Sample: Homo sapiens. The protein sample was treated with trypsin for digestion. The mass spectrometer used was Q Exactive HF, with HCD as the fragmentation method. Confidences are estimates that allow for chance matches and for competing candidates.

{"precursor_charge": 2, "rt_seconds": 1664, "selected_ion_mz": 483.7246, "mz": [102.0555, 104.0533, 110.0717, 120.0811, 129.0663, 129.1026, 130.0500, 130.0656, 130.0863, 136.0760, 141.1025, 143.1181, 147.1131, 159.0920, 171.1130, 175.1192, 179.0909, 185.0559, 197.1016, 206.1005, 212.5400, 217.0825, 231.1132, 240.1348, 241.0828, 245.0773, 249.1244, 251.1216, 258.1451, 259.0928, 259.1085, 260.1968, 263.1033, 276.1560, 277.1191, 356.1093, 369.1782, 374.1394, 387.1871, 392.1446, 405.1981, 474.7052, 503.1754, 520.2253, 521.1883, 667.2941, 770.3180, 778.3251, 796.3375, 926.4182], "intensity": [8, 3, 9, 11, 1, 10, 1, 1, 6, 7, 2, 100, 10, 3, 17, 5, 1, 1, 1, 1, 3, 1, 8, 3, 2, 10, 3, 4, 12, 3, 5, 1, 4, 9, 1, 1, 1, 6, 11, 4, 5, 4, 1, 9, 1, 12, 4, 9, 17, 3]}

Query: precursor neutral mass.
From (m/z − 1.00728) × 2 we get 965.435 Da.

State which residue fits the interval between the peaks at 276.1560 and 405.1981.
The observed gap, 129.0421, agrees with the residue mass of glutamate (E), 129.0426.

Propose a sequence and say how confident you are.
GIEFDEEK - high, 99%

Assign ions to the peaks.
* 102.0555 = immonium E
* 120.0811 = immonium F
* 129.1026 = y1-H2O
* 130.0863 = y1-NH3
* 143.1181 = a2
* 147.1131 = y1
* 171.1130 = b2
* 217.0825 = int(DE-CO)
* 241.0828 = int(EE-H2O)
* 245.0773 = int(DE)
* 249.1244 = int(EF-CO)
* 258.1451 = y2-H2O
* 259.0928 = int(EE)
* 259.1085 = int(EF-H2O)
* 263.1033 = int(FD)
* 276.1560 = y2
* 277.1191 = int(EF)
* 387.1871 = y3-H2O
* 392.1446 = int(EFD)
* 405.1981 = y3
* 520.2253 = y4
* 521.1883 = int(EFDE)
* 667.2941 = y5
* 778.3251 = y6-H2O
* 796.3375 = y6